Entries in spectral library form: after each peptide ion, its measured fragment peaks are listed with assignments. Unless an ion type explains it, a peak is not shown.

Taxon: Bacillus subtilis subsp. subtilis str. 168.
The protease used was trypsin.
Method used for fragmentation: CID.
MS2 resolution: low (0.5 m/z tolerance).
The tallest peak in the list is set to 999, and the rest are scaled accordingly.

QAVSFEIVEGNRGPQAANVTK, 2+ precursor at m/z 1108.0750
'532.4': 90 (y5)
'603.4': 103 (y6)
'644.2': 90 (b6-H2O)
'645.4': 256 (b6-NH3)
'758.5': 156 (b7-NH3)
'777.5': 127 (y15++)
'828.7': 192 (y8)
'829.6': 93 (y8 isotope)
'857.6': 119 (b8-NH3)
'885.5': 302 (y9)
'959.4': 345 (y18++)
'975.8': 485 (a9 or b19-H2O++)
'985.5': 254 (b9-H2O)
'1008.9': 241 (y19++)
'1035.3': 277 (b20++ or y20-H2O++)
'1041.8': 120 (y10)
'1042.8': 143 (b10-H2O)
'1044.4': 131 (y20++)
'1155.7': 91 (y11)
'1195.7': 267 (y12-NH3)
'1196.8': 150 (y12-NH3 isotope)
'1212.8': 999 (y12)
'1213.7': 472 (y12 isotope)
'1313.8': 195 (b12-NH3)
'1324.9': 231 (y13-NH3)
'1330.8': 159 (b12)
'1341.9': 550 (y13)
'1342.9': 230 (y13 isotope)
'1370.9': 129 (b13-NH3)
'1371.9': 98 (b13-NH3 isotope)
'1387.8': 122 (b13)
'1423.9': 137 (y14-NH3)
'1440.9': 380 (y14)
'1441.9': 240 (y14 isotope)
'1554.0': 142 (y15)
'1596.0': 101 (b15-NH3)
'1612.9': 116 (b15)
'1614.0': 112 (b15 isotope)
'1667.0': 148 (b16-NH3)
'1683.1': 100 (y16)
'1684.1': 201 (b16)
'1737.1': 96 (b17-H2O)
'1738.0': 188 (b17-NH3)
'1738.9': 95 (b17-NH3 isotope)
'1755.0': 151 (b17)
'1852.0': 149 (b18-NH3)
'1951.1': 109 (b19-NH3)
'1952.0': 103 (b19-NH3 isotope)
'1968.2': 128 (b19)
Confidence: 0.99